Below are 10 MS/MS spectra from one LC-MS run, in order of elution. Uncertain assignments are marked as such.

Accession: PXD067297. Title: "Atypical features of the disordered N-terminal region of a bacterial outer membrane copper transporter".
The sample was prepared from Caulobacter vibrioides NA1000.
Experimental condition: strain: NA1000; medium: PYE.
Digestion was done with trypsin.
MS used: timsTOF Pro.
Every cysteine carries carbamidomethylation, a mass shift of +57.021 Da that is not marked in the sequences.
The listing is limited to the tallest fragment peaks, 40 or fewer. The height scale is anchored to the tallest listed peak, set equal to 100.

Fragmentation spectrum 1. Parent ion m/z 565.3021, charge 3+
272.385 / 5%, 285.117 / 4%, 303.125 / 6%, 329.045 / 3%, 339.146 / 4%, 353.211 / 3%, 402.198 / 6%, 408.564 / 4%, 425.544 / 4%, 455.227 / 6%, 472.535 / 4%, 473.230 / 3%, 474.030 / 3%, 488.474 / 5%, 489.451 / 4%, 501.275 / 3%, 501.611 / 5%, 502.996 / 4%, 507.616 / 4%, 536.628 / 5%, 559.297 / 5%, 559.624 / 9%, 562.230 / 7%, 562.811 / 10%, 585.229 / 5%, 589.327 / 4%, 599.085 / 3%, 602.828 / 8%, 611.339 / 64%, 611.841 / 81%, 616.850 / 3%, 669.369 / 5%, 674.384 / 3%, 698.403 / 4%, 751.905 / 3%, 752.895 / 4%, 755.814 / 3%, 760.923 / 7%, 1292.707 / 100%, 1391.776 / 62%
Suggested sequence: SSQVAPPTTRPTPQAR
Confidence: very likely, 90%
Monoisotopic mass: 1692.8907 Da
Precursor error: -3.7 ppm
Explained intensity: 77%
Observed mass: 1692.884 Da
Residues whose order the peaks leave open: S1-Q3, P7-R10, P11-R16
Peak labels:
272.385 / 5% <n/a>, 285.117 / 4% <b3-H2O+>, 303.125 / 6% <n/a>, 329.045 / 3% <n/a>, 339.146 / 4% <n/a>, 353.211 / 3% <n/a>, 402.198 / 6% <b4+>, 408.564 / 4% <n/a>, 425.544 / 4% <n/a>, 455.227 / 6% <b5-H2O+>, 472.535 / 4% <n/a>, 473.230 / 3% <b5+>, 474.030 / 3% <n/a>, 488.474 / 5% <n/a>, 489.451 / 4% <n/a>, 501.275 / 3% <n/a>, 501.611 / 5% <n/a>, 502.996 / 4% <n/a>, 507.616 / 4% <n/a>, 536.628 / 5% <n/a>, 559.297 / 5% <parent-H2O+++>, 559.624 / 9% <parent-NH3+++>, 562.230 / 7% <n/a>, 562.811 / 10% <y10++>, 585.229 / 5% <n/a>, 589.327 / 4% <n/a>, 599.085 / 3% <n/a>, 602.828 / 8% <y11-NH3++>, 611.339 / 64% <y11++>, 611.841 / 81% <y11++ M+1>, 616.850 / 3% <n/a>, 669.369 / 5% <y6+>, 674.384 / 3% <n/a>, 698.403 / 4% <n/a>, 751.905 / 3% <y14-NH3++>, 752.895 / 4% <n/a>, 755.814 / 3% <n/a>, 760.923 / 7% <n/a>, 1292.707 / 100% <y12+>, 1391.776 / 62% <y13+>

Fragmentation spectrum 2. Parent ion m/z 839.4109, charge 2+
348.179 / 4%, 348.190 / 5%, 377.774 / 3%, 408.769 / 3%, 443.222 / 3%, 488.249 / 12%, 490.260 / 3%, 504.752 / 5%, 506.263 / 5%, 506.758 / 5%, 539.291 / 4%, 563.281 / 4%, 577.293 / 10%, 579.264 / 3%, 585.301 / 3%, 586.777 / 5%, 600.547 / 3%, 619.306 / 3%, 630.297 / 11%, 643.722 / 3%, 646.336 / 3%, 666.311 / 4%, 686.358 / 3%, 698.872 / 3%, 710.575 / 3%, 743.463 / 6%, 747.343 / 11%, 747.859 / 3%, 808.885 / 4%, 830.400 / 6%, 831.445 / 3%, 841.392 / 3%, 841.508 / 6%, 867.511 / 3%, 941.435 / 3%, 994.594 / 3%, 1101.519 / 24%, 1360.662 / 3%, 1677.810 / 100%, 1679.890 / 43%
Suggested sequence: ALYASAPAADGAGKDDGK
Confidence: very likely, 85%
Could also be: other [long shot, 15%]
Monoisotopic mass: 1676.8006 Da
Precursor error: +4.0 ppm
Explained intensity: 57%
Observed mass: 1676.807 Da
Residues whose order the peaks leave open: A1-L2, P7-A12, G13-K18
Peak labels:
348.179 / 4% <n/a>, 348.190 / 5% <b3+>, 377.774 / 3% <n/a>, 408.769 / 3% <n/a>, 443.222 / 3% <n/a>, 488.249 / 12% <b5-H2O+>, 490.260 / 3% <n/a>, 504.752 / 5% <n/a>, 506.263 / 5% <b5+>, 506.758 / 5% <n/a>, 539.291 / 4% <n/a>, 563.281 / 4% <n/a>, 577.293 / 10% <b6+>, 579.264 / 3% <n/a>, 585.301 / 3% <n/a>, 586.777 / 5% <y13++>, 600.547 / 3% <n/a>, 619.306 / 3% <y6+>, 630.297 / 11% <y14++>, 643.722 / 3% <n/a>, 646.336 / 3% <n/a>, 666.311 / 4% <n/a>, 686.358 / 3% <n/a>, 698.872 / 3% <n/a>, 710.575 / 3% <n/a>, 743.463 / 6% <n/a>, 747.343 / 11% <y16++>, 747.859 / 3% <n/a>, 808.885 / 4% <n/a>, 830.400 / 6% <parent-H2O++>, 831.445 / 3% <n/a>, 841.392 / 3% <n/a>, 841.508 / 6% <n/a>, 867.511 / 3% <n/a>, 941.435 / 3% <n/a>, 994.594 / 3% <n/a>, 1101.519 / 24% <y12+>, 1360.662 / 3% <n/a>, 1677.810 / 100% <parent+>, 1679.890 / 43% <n/a>

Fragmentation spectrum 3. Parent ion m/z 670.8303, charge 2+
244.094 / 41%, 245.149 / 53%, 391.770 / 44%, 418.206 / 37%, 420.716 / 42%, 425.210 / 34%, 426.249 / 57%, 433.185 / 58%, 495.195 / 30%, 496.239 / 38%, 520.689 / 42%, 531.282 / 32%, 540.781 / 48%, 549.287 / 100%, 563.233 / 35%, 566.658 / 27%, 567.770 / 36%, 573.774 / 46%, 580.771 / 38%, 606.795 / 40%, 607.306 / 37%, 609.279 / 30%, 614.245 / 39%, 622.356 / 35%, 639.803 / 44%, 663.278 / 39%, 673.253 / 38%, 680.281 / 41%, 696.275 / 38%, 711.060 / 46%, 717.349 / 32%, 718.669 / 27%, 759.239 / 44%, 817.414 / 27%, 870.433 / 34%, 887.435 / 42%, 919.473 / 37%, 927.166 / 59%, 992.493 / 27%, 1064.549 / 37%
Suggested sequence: GADPIGNGQLNRE
Confidence: likely, 80%
Could also be: other [long shot, 20%]
Observed mass: 1339.646 Da
Peak labels:
244.094 / 41% <b3+>, 245.149 / 53% <n/a>, 391.770 / 44% <n/a>, 418.206 / 37% <y3+>, 420.716 / 42% <n/a>, 425.210 / 34% <n/a>, 426.249 / 57% <n/a>, 433.185 / 58% <n/a>, 495.195 / 30% <n/a>, 496.239 / 38% <n/a>, 520.689 / 42% <n/a>, 531.282 / 32% <y4+>, 540.781 / 48% <y10-NH3++>, 549.287 / 100% <y10++>, 563.233 / 35% <n/a>, 566.658 / 27% <n/a>, 567.770 / 36% <n/a>, 573.774 / 46% <n/a>, 580.771 / 38% <n/a>, 606.795 / 40% <y11++>, 607.306 / 37% <n/a>, 609.279 / 30% <n/a>, 614.245 / 39% <n/a>, 622.356 / 35% <n/a>, 639.803 / 44% <n/a>, 663.278 / 39% <n/a>, 673.253 / 38% <n/a>, 680.281 / 41% <n/a>, 696.275 / 38% <n/a>, 711.060 / 46% <n/a>, 717.349 / 32% <n/a>, 718.669 / 27% <n/a>, 759.239 / 44% <n/a>, 817.414 / 27% <n/a>, 870.433 / 34% <n/a>, 887.435 / 42% <y8+>, 919.473 / 37% <n/a>, 927.166 / 59% <n/a>, 992.493 / 27% <n/a>, 1064.549 / 37% <n/a>

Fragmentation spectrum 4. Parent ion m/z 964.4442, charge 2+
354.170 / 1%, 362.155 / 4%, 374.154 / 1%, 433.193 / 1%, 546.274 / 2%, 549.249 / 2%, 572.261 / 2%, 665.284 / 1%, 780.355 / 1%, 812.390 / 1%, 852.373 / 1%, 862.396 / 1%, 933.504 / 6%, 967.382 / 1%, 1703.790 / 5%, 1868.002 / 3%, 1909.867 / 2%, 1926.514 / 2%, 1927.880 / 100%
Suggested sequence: SHHALGANSFIEDKDTGE
Confidence: very likely, 90%
Monoisotopic mass: 1926.8708 Da
Precursor error: +1.6 ppm
Explained intensity: 83%
Observed mass: 1926.874 Da
Residues whose order the peaks leave open: S1-H2, G6-D13, K14-T16, G17-E18
Peak labels:
354.170 / 1% <n/a>, 362.155 / 4% <b3+>, 374.154 / 1% <n/a>, 433.193 / 1% <b4+>, 546.274 / 2% <b5+>, 549.249 / 2% <y5+>, 572.261 / 2% <n/a>, 665.284 / 1% <n/a>, 780.355 / 1% <n/a>, 812.390 / 1% <n/a>, 852.373 / 1% <n/a>, 862.396 / 1% <b16++>, 933.504 / 6% <n/a>, 967.382 / 1% <n/a>, 1703.790 / 5% <y16+>, 1868.002 / 3% <n/a>, 1909.867 / 2% <n/a>, 1926.514 / 2% <n/a>, 1927.880 / 100% <parent+>

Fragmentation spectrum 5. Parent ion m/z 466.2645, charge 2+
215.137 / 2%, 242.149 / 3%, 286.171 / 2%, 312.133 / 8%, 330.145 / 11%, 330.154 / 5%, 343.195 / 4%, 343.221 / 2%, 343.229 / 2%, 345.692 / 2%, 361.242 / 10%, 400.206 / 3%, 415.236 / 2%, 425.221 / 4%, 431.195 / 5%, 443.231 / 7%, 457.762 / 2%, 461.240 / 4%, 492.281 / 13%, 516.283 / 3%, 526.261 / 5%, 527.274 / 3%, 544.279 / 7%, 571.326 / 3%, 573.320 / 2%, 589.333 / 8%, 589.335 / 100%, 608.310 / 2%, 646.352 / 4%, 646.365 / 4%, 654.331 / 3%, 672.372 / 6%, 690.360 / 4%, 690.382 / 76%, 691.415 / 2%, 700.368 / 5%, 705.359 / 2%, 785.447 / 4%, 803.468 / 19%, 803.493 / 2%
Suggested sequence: GAITPMTLK
Confidence: near certain, 99%
Monoisotopic mass: 930.5208 Da
Precursor error: -6.9 ppm
Explained intensity: 76%
Observed mass: 930.514 Da
Residues whose order the peaks leave open: G1-A2, T7-K9
Peak labels:
215.137 / 2% <int IT>, 242.149 / 3% <b3+>, 286.171 / 2% <n/a>, 312.133 / 8% <n/a>, 330.145 / 11% <int TPM>, 330.154 / 5% <n/a>, 343.195 / 4% <b4+>, 343.221 / 2% <n/a>, 343.229 / 2% <y3-H2O+>, 345.692 / 2% <y6++>, 361.242 / 10% <y3+>, 400.206 / 3% <n/a>, 415.236 / 2% <n/a>, 425.221 / 4% <n/a>, 431.195 / 5% <int TPMT>, 443.231 / 7% <int ITPM>, 457.762 / 2% <n/a>, 461.240 / 4% <n/a>, 492.281 / 13% <y4+>, 516.283 / 3% <n/a>, 526.261 / 5% <n/a>, 527.274 / 3% <n/a>, 544.279 / 7% <n/a>, 571.326 / 3% <y5-H2O+>, 573.320 / 2% <n/a>, 589.333 / 8% <n/a>, 589.335 / 100% <y5+>, 608.310 / 2% <n/a>, 646.352 / 4% <n/a>, 646.365 / 4% <n/a>, 654.331 / 3% <b7-H2O+>, 672.372 / 6% <y6-H2O+>, 690.360 / 4% <n/a>, 690.382 / 76% <y6+>, 691.415 / 2% <n/a>, 700.368 / 5% <n/a>, 705.359 / 2% <n/a>, 785.447 / 4% <y7-H2O+>, 803.468 / 19% <y7+>, 803.493 / 2% <n/a>

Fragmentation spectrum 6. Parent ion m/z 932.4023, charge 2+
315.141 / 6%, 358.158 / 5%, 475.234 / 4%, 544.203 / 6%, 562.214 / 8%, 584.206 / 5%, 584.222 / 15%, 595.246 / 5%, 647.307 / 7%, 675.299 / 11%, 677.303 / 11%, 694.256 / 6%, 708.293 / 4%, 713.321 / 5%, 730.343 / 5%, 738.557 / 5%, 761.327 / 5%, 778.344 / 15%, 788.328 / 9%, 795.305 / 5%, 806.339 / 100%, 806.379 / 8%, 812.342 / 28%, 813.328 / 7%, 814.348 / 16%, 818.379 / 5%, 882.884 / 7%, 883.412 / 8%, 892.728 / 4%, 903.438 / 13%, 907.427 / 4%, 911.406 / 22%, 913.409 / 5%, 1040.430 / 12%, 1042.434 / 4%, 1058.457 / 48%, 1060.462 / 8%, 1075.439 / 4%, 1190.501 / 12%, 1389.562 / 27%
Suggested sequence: EGVEM(ox)IMPGDNAELDVE
Confidence: very likely, 90%
Monoisotopic mass: 1862.7914 Da
Precursor error: -0.7 ppm
Explained intensity: 51%
Observed mass: 1862.790 Da
Residues whose order the peaks leave open: E1-M5, P8-D10, N11-E13, L14-E17
Peak labels:
315.141 / 6% <n/a>, 358.158 / 5% <int ELD>, 475.234 / 4% <y4+>, 544.203 / 6% <b5-H2O+>, 562.214 / 8% <b5+>, 584.206 / 5% <n/a>, 584.222 / 15% <n/a>, 595.246 / 5% <n/a>, 647.307 / 7% <a6+>, 675.299 / 11% <b6+>, 677.303 / 11% <n/a>, 694.256 / 6% <n/a>, 708.293 / 4% <n/a>, 713.321 / 5% <n/a>, 730.343 / 5% <n/a>, 738.557 / 5% <n/a>, 761.327 / 5% <n/a>, 778.344 / 15% <a7+>, 788.328 / 9% <b7-H2O+>, 795.305 / 5% <n/a>, 806.339 / 100% <b7+>, 806.379 / 8% <n/a>, 812.342 / 28% <n/a>, 813.328 / 7% <n/a>, 814.348 / 16% <n/a>, 818.379 / 5% <n/a>, 882.884 / 7% <n/a>, 883.412 / 8% <n/a>, 892.728 / 4% <n/a>, 903.438 / 13% <n/a>, 907.427 / 4% <n/a>, 911.406 / 22% <n/a>, 913.409 / 5% <n/a>, 1040.430 / 12% <n/a>, 1042.434 / 4% <n/a>, 1058.457 / 48% <y10+>, 1060.462 / 8% <n/a>, 1075.439 / 4% <b10+>, 1190.501 / 12% <n/a>, 1389.562 / 27% <b13+>

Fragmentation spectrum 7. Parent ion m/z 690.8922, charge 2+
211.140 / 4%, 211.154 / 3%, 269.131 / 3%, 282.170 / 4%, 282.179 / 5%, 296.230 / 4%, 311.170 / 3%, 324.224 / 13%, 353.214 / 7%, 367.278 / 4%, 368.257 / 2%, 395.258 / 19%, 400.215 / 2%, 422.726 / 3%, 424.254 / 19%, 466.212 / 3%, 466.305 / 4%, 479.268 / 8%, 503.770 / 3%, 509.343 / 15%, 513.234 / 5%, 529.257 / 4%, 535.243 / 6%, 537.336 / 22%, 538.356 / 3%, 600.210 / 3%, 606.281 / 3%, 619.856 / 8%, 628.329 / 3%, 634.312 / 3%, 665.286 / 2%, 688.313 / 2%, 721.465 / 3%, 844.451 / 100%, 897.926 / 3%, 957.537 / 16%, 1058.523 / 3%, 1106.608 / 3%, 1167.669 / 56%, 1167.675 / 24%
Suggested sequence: AAAPLIPIVTSGDR
Confidence: near certain, 99%
Monoisotopic mass: 1379.7773 Da
Precursor error: -5.4 ppm
Explained intensity: 63%
Observed mass: 1379.770 Da
Residues whose order the peaks leave open: P7-I8, T10-R14
Peak labels:
211.140 / 4% <n/a>, 211.154 / 3% <n/a>, 269.131 / 3% <n/a>, 282.170 / 4% <n/a>, 282.179 / 5% <int APL>, 296.230 / 4% <n/a>, 311.170 / 3% <b4+>, 324.224 / 13% <int PLI>, 353.214 / 7% <int AAPL>, 367.278 / 4% <n/a>, 368.257 / 2% <n/a>, 395.258 / 19% <n/a>, 400.215 / 2% <n/a>, 422.726 / 3% <y8++>, 424.254 / 19% <b5+>, 466.212 / 3% <n/a>, 466.305 / 4% <n/a>, 479.268 / 8% <y9++>, 503.770 / 3% <n/a>, 509.343 / 15% <a6+>, 513.234 / 5% <n/a>, 529.257 / 4% <n/a>, 535.243 / 6% <y5+>, 537.336 / 22% <b6+>, 538.356 / 3% <n/a>, 600.210 / 3% <n/a>, 606.281 / 3% <n/a>, 619.856 / 8% <y12++>, 628.329 / 3% <n/a>, 634.312 / 3% <y6+>, 665.286 / 2% <n/a>, 688.313 / 2% <n/a>, 721.465 / 3% <n/a>, 844.451 / 100% <y8+>, 897.926 / 3% <n/a>, 957.537 / 16% <y9+>, 1058.523 / 3% <n/a>, 1106.608 / 3% <n/a>, 1167.669 / 56% <n/a>, 1167.675 / 24% <y11+>

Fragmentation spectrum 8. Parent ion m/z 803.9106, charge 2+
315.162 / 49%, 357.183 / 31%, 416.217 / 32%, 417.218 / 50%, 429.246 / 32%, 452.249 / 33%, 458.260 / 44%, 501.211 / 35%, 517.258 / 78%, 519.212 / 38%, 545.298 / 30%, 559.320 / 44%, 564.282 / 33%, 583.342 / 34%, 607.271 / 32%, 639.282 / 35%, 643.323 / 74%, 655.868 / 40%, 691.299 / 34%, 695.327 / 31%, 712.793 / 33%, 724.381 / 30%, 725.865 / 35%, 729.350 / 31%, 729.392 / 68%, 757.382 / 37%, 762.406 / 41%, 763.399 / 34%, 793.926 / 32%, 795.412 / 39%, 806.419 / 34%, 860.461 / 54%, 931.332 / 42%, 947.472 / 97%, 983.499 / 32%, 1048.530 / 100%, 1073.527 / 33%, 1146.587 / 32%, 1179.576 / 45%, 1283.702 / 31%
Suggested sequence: GSLGLMTSVLMTPDGK
Confidence: very likely, 90%
Monoisotopic mass: 1605.8106 Da
Precursor error: -2.5 ppm
Explained intensity: 31%
Observed mass: 1605.807 Da
Residues whose order the peaks leave open: G1-G4, V9-M11, P13-K16
Peak labels:
315.162 / 49% <b4+>, 357.183 / 31% <n/a>, 416.217 / 32% <y4+>, 417.218 / 50% <n/a>, 429.246 / 32% <n/a>, 452.249 / 33% <n/a>, 458.260 / 44% <n/a>, 501.211 / 35% <n/a>, 517.258 / 78% <y5+>, 519.212 / 38% <n/a>, 545.298 / 30% <n/a>, 559.320 / 44% <n/a>, 564.282 / 33% <n/a>, 583.342 / 34% <n/a>, 607.271 / 32% <n/a>, 639.282 / 35% <n/a>, 643.323 / 74% <n/a>, 655.868 / 40% <n/a>, 691.299 / 34% <n/a>, 695.327 / 31% <n/a>, 712.793 / 33% <n/a>, 724.381 / 30% <n/a>, 725.865 / 35% <n/a>, 729.350 / 31% <b8-H2O+>, 729.392 / 68% <n/a>, 757.382 / 37% <n/a>, 762.406 / 41% <n/a>, 763.399 / 34% <n/a>, 793.926 / 32% <n/a>, 795.412 / 39% <parent-NH3++>, 806.419 / 34% <n/a>, 860.461 / 54% <y8+>, 931.332 / 42% <n/a>, 947.472 / 97% <y9+>, 983.499 / 32% <n/a>, 1048.530 / 100% <y10+>, 1073.527 / 33% <n/a>, 1146.587 / 32% <n/a>, 1179.576 / 45% <y11+>, 1283.702 / 31% <n/a>

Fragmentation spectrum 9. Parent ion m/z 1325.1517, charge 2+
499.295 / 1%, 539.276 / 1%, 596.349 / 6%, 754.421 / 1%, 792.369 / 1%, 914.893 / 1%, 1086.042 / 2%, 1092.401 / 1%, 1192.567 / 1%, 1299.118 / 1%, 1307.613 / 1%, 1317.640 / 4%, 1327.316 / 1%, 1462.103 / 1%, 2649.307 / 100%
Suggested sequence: FAFNPSQDLATGNLTGFNASPPVAGR
Confidence: toss-up, 60%
Could also be: other [toss-up, 40%]
Observed mass: 2648.289 Da
Peak labels:
499.295 / 1% <y5+>, 539.276 / 1% <n/a>, 596.349 / 6% <y6+>, 754.421 / 1% <y8+>, 792.369 / 1% <b7+>, 914.893 / 1% <n/a>, 1086.042 / 2% <n/a>, 1092.401 / 1% <n/a>, 1192.567 / 1% <b11+>, 1299.118 / 1% <n/a>, 1307.613 / 1% <n/a>, 1317.640 / 4% <n/a>, 1327.316 / 1% <n/a>, 1462.103 / 1% <n/a>, 2649.307 / 100% <parent+>

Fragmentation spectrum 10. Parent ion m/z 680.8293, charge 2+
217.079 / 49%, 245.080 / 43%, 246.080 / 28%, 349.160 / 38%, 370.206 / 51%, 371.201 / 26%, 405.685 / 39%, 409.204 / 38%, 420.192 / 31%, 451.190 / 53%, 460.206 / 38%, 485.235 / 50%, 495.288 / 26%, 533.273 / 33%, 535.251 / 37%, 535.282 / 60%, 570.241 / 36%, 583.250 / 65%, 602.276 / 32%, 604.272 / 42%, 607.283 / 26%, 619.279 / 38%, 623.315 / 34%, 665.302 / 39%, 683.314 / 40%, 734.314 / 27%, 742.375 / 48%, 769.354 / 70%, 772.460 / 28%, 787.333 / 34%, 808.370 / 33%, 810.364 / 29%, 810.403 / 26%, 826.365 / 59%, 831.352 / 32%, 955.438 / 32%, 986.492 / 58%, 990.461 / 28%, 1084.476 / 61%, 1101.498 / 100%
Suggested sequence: VSSFNFSGFQIQ
Confidence: likely, 65%
Could also be: other [long shot, 35%]
Observed mass: 1359.644 Da
Peak labels:
217.079 / 49% <n/a>, 245.080 / 43% <n/a>, 246.080 / 28% <n/a>, 349.160 / 38% <n/a>, 370.206 / 51% <y3-H2O+>, 371.201 / 26% <n/a>, 405.685 / 39% <n/a>, 409.204 / 38% <n/a>, 420.192 / 31% <n/a>, 451.190 / 53% <n/a>, 460.206 / 38% <n/a>, 485.235 / 50% <n/a>, 495.288 / 26% <n/a>, 533.273 / 33% <n/a>, 535.251 / 37% <b5+>, 535.282 / 60% <y4+>, 570.241 / 36% <n/a>, 583.250 / 65% <n/a>, 602.276 / 32% <n/a>, 604.272 / 42% <n/a>, 607.283 / 26% <n/a>, 619.279 / 38% <n/a>, 623.315 / 34% <n/a>, 665.302 / 39% <b6-NH3+>, 683.314 / 40% <n/a>, 734.314 / 27% <n/a>, 742.375 / 48% <n/a>, 769.354 / 70% <b7+>, 772.460 / 28% <n/a>, 787.333 / 34% <n/a>, 808.370 / 33% <b8-H2O+>, 810.364 / 29% <n/a>, 810.403 / 26% <n/a>, 826.365 / 59% <b8+>, 831.352 / 32% <n/a>, 955.438 / 32% <b9-H2O+>, 986.492 / 58% <n/a>, 990.461 / 28% <n/a>, 1084.476 / 61% <b10-NH3+>, 1101.498 / 100% <b10+>